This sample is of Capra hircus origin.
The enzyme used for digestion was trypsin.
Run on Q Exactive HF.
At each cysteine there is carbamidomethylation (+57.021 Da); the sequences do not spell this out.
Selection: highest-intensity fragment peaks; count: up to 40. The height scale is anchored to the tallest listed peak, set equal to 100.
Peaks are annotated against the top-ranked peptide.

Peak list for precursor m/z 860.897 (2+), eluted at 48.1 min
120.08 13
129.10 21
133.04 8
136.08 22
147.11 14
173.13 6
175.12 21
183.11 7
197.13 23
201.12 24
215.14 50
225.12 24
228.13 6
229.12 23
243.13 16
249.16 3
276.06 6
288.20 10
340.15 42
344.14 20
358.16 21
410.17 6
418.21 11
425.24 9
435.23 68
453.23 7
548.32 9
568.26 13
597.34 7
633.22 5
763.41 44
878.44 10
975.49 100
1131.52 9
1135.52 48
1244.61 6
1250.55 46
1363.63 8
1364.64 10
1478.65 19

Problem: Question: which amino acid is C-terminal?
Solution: R, that is, arginine.

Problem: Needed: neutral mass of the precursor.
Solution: (m/z − 1.00728) × 2 = 1719.779 Da.

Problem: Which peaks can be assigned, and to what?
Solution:
mz,ion
175.12,y1
435.23,y3
548.32,y4
763.41,y7
878.44,y8
975.49,y9
1135.52,y10
568.26,y10^2+
1250.55,y11
1363.63,y12
1478.65,y13
243.13,b2
358.16,b3
418.21,y3-NH3
225.12,b2-H2O
340.15,b3-H2O
453.23,b4-H2O
215.14,a2
201.12,int. ID-CO
229.12,int. ID
276.06,int. DC
344.14,int. DLD
133.04,imm(C(cam))
136.08,imm(Y)
1364.64,y12 isotope

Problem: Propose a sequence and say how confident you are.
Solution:
1. EIDLDCPDGGTIPYR: 99%